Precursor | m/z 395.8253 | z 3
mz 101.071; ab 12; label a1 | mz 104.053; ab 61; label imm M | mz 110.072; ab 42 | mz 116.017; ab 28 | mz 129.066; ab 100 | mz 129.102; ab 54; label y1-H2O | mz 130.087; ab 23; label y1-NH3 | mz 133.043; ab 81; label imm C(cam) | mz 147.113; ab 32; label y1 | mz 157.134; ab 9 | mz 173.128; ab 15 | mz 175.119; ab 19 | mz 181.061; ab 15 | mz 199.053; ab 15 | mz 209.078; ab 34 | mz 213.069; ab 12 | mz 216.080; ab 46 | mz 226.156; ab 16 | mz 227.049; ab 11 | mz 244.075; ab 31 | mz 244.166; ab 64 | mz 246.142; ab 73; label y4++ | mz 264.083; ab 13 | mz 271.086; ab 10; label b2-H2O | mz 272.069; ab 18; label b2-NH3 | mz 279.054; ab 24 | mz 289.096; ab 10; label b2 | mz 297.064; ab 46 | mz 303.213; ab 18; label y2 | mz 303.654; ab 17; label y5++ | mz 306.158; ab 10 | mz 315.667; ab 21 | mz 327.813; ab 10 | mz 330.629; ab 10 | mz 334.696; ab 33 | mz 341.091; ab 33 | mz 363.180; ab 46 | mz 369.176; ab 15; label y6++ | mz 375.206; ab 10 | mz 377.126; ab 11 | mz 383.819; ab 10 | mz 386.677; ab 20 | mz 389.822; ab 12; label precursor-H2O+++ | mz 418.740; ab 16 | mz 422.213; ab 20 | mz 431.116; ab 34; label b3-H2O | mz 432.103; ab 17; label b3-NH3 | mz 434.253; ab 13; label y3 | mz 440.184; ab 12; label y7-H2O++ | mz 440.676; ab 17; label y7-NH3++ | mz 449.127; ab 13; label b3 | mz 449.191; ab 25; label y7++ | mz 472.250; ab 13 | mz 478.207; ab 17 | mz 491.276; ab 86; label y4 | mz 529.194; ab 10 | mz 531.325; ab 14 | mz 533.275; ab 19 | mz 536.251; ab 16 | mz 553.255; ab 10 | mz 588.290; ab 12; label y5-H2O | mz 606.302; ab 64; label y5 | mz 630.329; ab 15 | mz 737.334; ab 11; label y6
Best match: QC(+57.02)C(+57.02)MDGMRK (0.99)
Mods: carbamidomethylation on C2 and carbamidomethylation on C3; Formula: C43H76N16O15S4; Calculated mass: 1184.4559 Da; Precursor error: -1.5 ppm; Intensity explained: 45%; Neutral mass: 1184.454 Da; Order not fixed by the main ion series: Q1-C2

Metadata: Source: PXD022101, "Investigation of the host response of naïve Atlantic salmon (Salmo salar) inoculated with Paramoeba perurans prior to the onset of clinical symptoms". Species: Salmo salar. The sample: material: blood serum. Protease used: trypsin. Instrument: Q Exactive; fragmentation: HCD.